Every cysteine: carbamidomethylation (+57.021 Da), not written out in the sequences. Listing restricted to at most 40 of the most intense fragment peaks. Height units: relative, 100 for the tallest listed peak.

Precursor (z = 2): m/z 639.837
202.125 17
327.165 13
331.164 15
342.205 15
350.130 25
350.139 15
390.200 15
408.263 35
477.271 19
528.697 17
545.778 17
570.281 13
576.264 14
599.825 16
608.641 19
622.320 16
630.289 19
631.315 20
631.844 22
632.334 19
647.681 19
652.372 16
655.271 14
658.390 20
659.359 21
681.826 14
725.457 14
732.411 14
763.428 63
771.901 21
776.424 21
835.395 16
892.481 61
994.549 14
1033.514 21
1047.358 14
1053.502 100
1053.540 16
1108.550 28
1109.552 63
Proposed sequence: GISEEDLQFIK
Reliability: strong
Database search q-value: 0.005 | Protein: histidine kinase (SAMN05444388_10746, A0A1M5QJ22) | Residues: 389-399 | Organism: Flavobacterium johnsoniae | Precursor neutral mass: 1277.659 Da
Annotated peaks:
763.428,y(6)
892.481,y(7) +E
1108.550,y(9) +SE
545.778,y(9)-H2O++
631.315,precursor-NH3++

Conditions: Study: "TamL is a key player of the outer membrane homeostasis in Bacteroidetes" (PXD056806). Derived from Flavobacterium johnsoniae. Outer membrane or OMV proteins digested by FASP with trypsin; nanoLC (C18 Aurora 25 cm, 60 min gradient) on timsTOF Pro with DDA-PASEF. Recorded for this sample: medium: CYE medium. Protein digestion was performed with trypsin. The instrument in this experiment was timsTOF Pro.